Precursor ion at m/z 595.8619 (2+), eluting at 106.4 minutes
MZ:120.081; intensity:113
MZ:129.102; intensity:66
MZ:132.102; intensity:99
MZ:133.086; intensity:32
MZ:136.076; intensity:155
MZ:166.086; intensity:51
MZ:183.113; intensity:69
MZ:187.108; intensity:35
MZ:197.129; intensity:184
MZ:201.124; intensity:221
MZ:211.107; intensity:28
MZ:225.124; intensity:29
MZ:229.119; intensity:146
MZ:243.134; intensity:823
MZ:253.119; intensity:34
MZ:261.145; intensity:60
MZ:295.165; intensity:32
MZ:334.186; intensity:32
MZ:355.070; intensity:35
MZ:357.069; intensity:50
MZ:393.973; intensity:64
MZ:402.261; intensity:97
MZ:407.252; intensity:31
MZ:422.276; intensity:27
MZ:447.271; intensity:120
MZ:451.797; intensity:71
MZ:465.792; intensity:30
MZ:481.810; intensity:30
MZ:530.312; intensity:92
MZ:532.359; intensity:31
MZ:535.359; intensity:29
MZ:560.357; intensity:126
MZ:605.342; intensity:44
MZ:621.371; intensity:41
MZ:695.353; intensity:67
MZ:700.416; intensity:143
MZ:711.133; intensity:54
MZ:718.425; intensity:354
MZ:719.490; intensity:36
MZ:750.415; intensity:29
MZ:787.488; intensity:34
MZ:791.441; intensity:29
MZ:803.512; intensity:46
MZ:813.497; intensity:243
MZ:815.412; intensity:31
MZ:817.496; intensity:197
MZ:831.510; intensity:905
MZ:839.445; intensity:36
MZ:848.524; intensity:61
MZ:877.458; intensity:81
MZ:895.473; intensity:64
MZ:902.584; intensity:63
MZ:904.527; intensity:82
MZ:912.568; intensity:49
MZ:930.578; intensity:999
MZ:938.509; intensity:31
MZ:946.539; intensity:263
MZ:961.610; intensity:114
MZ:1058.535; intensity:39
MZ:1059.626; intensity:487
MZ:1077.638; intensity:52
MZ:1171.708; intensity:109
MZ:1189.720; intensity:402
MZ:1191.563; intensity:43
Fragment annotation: 132.10 is y1, 261.15 is y2, 1077.64 is y10, 447.27 is b4, 560.36 is b5, 718.43 is b7, 831.51 is b8, 930.58 is b9, 465.79 is b9^2+, 1059.63 is b10, 530.31 is b10^2+, 243.13 is y2-H2O, 700.42 is b7-H2O, 813.50 is b8-H2O, 407.25 is b8-H2O^2+, 912.57 is b9-H2O, 532.36 is a5, 803.51 is a8, 902.58 is a9, 197.13 is int PV, 334.19 is int PVH, 605.34 is int PVHIGT
Peptide: LPVHIGTLVEL [almost certain, 99%]
Formula: C56H95N13O15
Calculated monoisotopic mass: 1189.7071 Da
Mass error: +1.8 ppm
Explained intensity: 61%
Cleavages seen: 7 of 10
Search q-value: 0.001
Protein match: Cell division cycle protein 16 homolog (CDC16, Q13042)
Species: Homo sapiens
Precursor neutral mass: 1189.709 Da
Probable second peptide in the scan: EVIEALLKKF [z=2] - 166.09 is y1, 229.12 is b2, 422.28 is y3, 535.36 is y4, 848.52 is y7, 961.61 is y8

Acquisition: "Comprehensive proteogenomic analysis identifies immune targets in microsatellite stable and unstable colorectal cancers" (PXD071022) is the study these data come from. The origin of the sample is Homo sapiens. The sample: material: primary tumor tissue (colon); clinical group: colorectal adenocarcinoma; extract: HLA class I peptides (W6/32 immunoprecipitation). No protease was added before measurement. Instrument = Orbitrap Ascend.